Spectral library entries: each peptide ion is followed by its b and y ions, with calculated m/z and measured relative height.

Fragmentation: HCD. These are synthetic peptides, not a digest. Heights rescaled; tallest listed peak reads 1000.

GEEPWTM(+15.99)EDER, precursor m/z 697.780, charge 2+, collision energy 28
540.227, 1000 y8²⁺
1079.446, 272 y8
187.071, 259 b2
796.314, 247 y6
304.162, 205 y2
695.266, 115 y5
982.393, 101 y7
548.231, 70 y4
316.114, 54 b3
491.700, 49 y7²⁺
175.119, 37 y1
419.188, 30 y3
604.748, 26 y9²⁺
1208.489, 19 y9
413.167, 13 b4
599.246, 13 b5
700.294, 11 b6
398.661, 7 y6²⁺
847.329, 5 b7
1091.399, 2 b9

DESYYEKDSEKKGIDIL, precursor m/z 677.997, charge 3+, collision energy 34
245.077, 1000 b2
132.102, 450 y1
332.109, 332 b3
894.457, 256 y15²⁺
245.186, 153 y2
769.409, 151 y13²⁺
623.356, 103 y11²⁺
658.413, 91 y6
850.941, 88 y14²⁺
1117.610, 88 y10
687.877, 80 y12²⁺
836.889, 69 b14²⁺
1002.583, 63 y9
786.508, 54 y7
950.944, 53 b16²⁺
1245.705, 44 y11
1030.400, 40 b8
780.347, 39 b13²⁺
501.795, 35 y9²⁺
495.172, 33 b4

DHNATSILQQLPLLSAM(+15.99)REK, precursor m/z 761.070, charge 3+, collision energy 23
1015.059, 1000 y18²⁺
253.093, 921 b2
1060.582, 708 y9
922.519, 545 y16²⁺
958.038, 381 y17²⁺
530.795, 358 y9²⁺
554.773, 320 b10²⁺
871.995, 293 y15²⁺
438.173, 259 b4
367.136, 255 b3
611.315, 212 b11²⁺
852.421, 197 b8
737.361, 186 y6
771.937, 165 y13²⁺
739.337, 159 b7
539.221, 143 b5
1108.538, 106 b10
980.480, 100 b9
828.479, 99 y14²⁺
850.445, 96 y7
587.337, 90 y10²⁺
1221.622, 90 b11
490.743, 88 b9²⁺
426.714, 87 b8²⁺
715.395, 86 y12²⁺
772.925, 74 b14²⁺
626.253, 44 b6
651.366, 39 y11²⁺
650.329, 28 y5
1173.666, 27 y10
147.113, 22 y1

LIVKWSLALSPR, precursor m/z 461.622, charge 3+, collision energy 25
578.846, 1000 y10²⁺
543.325, 889 y5
472.288, 876 y4
359.204, 627 y3
929.520, 373 y8
227.175, 358 b2
727.450, 282 b6
635.388, 249 y11²⁺
272.166, 206 y5²⁺
272.172, 206 y2
840.534, 206 b7
911.571, 204 b8
529.311, 190 y9²⁺
743.441, 131 y7
236.648, 112 y4²⁺
656.409, 106 y6
456.289, 47 b8²⁺
175.119, 45 y1
420.771, 44 b7²⁺